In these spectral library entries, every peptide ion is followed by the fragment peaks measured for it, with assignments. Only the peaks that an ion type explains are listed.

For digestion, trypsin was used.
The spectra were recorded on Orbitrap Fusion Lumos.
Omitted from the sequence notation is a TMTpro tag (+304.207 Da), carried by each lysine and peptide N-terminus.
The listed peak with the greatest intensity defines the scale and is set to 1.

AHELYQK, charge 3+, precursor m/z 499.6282
1. 110.071;0.33 imm. H
2. 136.075;0.12 imm. Y
3. 257.159;0.55 b_2^2
4. 281.679;0.04 y_2-NH3^2
5. 305.214;0.12 cleaved tag
6. 321.680;1.00 b_3^2
7. 348.257;0.05 a_1
8. 376.251;0.41 b_1
9. 378.222;0.27 b_4^2
10. 451.320;0.51 y_1
11. 459.754;0.03 b_5^2
12. 485.316;0.07 a_2
13. 513.311;0.38 b_2
14. 561.367;0.05 y_2-H2O
15. 562.352;0.18 y_2-NH3
16. 579.379;0.28 y_2
17. 614.358;0.05 a_3
18. 642.353;0.29 b_3
19. 727.442;0.02 a_4
20. 742.442;0.26 y_3
21. 755.437;0.09 b_4
22. 838.500;0.01 y_4-NH3
23. 855.525;0.06 y_4
24. 984.568;0.01 y_5
Confidence: very strong, 99%

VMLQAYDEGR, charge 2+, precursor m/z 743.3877
1. 175.119;0.14 y_1
2. 215.113;0.04 y_2-NH3
3. 232.140;0.30 y_2
4. 242.150;0.02 LQ internal
5. 279.097;0.03 YD internal
6. 305.214;0.09 cleaved tag
7. 343.172;0.05 y_3-H2O
8. 350.134;0.02 AYD internal
9. 361.182;1.00 y_3
10. 373.189;0.05 MLQ internal
11. 376.288;0.17 a_1
12. 404.283;0.40 b_1
13. 444.226;0.03 MLQA internal
14. 459.183;0.06 y_4-NH3
15. 476.210;0.10 y_4
16. 507.329;0.02 a_2
17. 535.323;0.30 b_2
18. 620.410;0.03 a_3
19. 622.244;0.03 y_5-NH3
20. 639.273;0.06 y_5
21. 648.407;0.22 b_3
22. 693.279;0.02 y_6-NH3
23. 710.310;0.12 y_6
24. 734.381;0.05 precursor-H2O^2
25. 776.466;0.23 b_4
26. 821.340;0.05 y_7-NH3
27. 838.367;0.10 y_7
28. 847.501;0.19 b_5
29. 951.450;0.15 y_8
30. 982.573;0.02 a_6
31. 1010.562;0.04 b_6
32. 1082.492;0.39 y_9
33. 1125.590;0.18 b_7
Confidence: very strong, 99%

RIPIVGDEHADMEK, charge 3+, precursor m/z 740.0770
1. 110.071;0.23 imm. H
2. 209.103;0.04 HA internal
3. 249.099;0.06 EH-H2O internal
4. 267.108;0.06 EH internal
5. 305.214;0.11 cleaved tag
6. 324.130;0.05 HAD internal
7. 392.771;0.04 b_4^2
8. 451.320;0.35 y_1
9. 461.317;0.11 b_1
10. 517.767;0.21 y_6^2
11. 528.330;0.73 b_7^2
12. 557.373;0.11 b_2-NH3
13. 574.401;0.09 b_2
14. 580.362;0.29 y_2
15. 582.287;0.10 y_7^2
16. 592.851;0.55 b_8^2
17. 652.871;0.06 b_9-NH3^2
18. 661.380;0.79 b_9^2
19. 668.313;0.05 y_9^2
20. 696.899;0.32 b_10^2
21. 711.403;0.43 y_3
22. 734.071;0.14 precursor-H2O^3
23. 734.401;0.23 precursor-NH3^3
24. 745.900;0.08 b_11-NH3^2
25. 754.413;1.00 b_11^2
26. 819.932;0.13 b_12^2
27. 826.429;0.52 y_4
28. 855.609;0.09 a_5
29. 883.606;0.08 b_5
30. 884.451;0.19 b_13^2
31. 897.465;0.42 y_5
32. 1055.653;0.73 b_7
33. 1156.708;0.15 a_8
34. 1163.568;0.13 y_7
35. 1167.664;0.06 b_8-NH3
36. 1184.696;0.43 b_8
37. 1321.754;0.08 b_9
38. 1507.818;0.12 b_11
Confidence: very strong, 99%

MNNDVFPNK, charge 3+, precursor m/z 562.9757
1. 120.081;0.26 imm. F
2. 212.103;0.02 PN internal
3. 217.133;0.02 FP-CO internal
4. 230.077;0.02 ND internal
5. 245.129;0.01 FP internal
6. 305.215;0.10 cleaved tag
7. 323.199;0.06 y_3-NH3^2
8. 331.711;0.37 y_3^2
9. 405.246;0.05 y_4^2
10. 408.259;0.03 a_1
11. 436.255;0.22 b_1
12. 451.320;0.26 y_1
13. 548.337;0.05 y_2-NH3
14. 550.298;0.16 b_2
15. 565.363;0.39 y_2
16. 636.348;0.01 a_3
17. 645.390;0.02 y_3-NH3
18. 647.314;0.03 b_3-NH3
19. 662.416;0.53 y_3
20. 664.341;0.08 b_3
21. 762.341;0.03 b_4-NH3
22. 779.368;1.00 b_4
23. 809.486;0.07 y_4
24. 850.441;0.06 a_5
25. 861.412;0.02 b_5-NH3
26. 878.436;0.26 b_5
27. 997.503;0.03 a_6
28. 1025.506;0.04 b_6
Confidence: very strong, 99%